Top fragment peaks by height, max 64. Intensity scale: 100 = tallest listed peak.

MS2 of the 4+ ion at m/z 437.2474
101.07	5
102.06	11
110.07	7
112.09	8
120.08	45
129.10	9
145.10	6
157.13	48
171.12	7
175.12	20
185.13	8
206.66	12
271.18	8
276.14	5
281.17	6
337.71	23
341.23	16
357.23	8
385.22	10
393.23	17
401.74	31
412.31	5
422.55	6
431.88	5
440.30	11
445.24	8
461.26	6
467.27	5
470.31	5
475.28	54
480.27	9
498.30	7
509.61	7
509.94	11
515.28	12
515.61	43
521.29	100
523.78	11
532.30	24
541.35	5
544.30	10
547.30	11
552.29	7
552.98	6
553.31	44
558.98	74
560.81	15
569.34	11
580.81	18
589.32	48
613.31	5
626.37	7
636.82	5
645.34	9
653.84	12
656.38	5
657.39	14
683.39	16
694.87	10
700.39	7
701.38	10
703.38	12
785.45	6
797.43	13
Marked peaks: 521.29 is y(13)³⁺, 558.98 is y(14)³⁺, 475.28 is y(7)²⁺, 157.13 is a(2), 589.32 is y(10)²⁺, 120.08 is imm(F), 401.74 is y(6)²⁺, 532.30 is y(8)²⁺, 337.71 is y(5)²⁺, 175.12 is y(1), 580.81 is y(10)-NH3²⁺, 393.23 is y(6)-NH3²⁺, 341.23 is b(3), 683.39 is b(7), 560.81 is y(9)²⁺, 657.39 is y(5)-NH3, 797.43 is b(8), 653.84 is y(11)²⁺, 703.38 is y(12)²⁺, 569.34 is b(5), 440.30 is b(4), 523.78 is y(8)-NH3²⁺, 102.06 is imm(E), 544.30 is y(4)-NH3, 694.87 is y(12)-NH3²⁺, 385.22 is int. RVE, 645.34 is y(11)-NH3²⁺, 445.24 is y(3)-NH3, 112.09 is imm(R-NH3), 185.13 is b(2), 552.29 is y(9)-NH3²⁺, 171.12 is b(3)²⁺, 498.30 is int. IRVE, 626.37 is b(6), 281.17 is y(4)²⁺, 785.45 is y(6)-NH3, 276.14 is int. FQ, 101.07 is imm(Q)
Peptide matches: {"AIRVEGGNFQLVMRR": "99%"}
Monoisotopic mass: 1744.9519 Da
Precursor error: +4.9 ppm
Cleavages seen: 12 of 14
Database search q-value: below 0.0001
Protein: UPF0251 protein SAMN02745219_01049 (SAMN02745219_01049, A0A1M6DY21)
Order not fixed by the main ion series: V12-R14

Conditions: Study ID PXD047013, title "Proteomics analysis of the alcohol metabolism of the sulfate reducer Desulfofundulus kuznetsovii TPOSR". Taxonomy: Desulfofundulus sp. TPOSR. The enzyme used for digestion was trypsin. Precursors were fragmented using HCD; instrument: Orbitrap Exploris 480.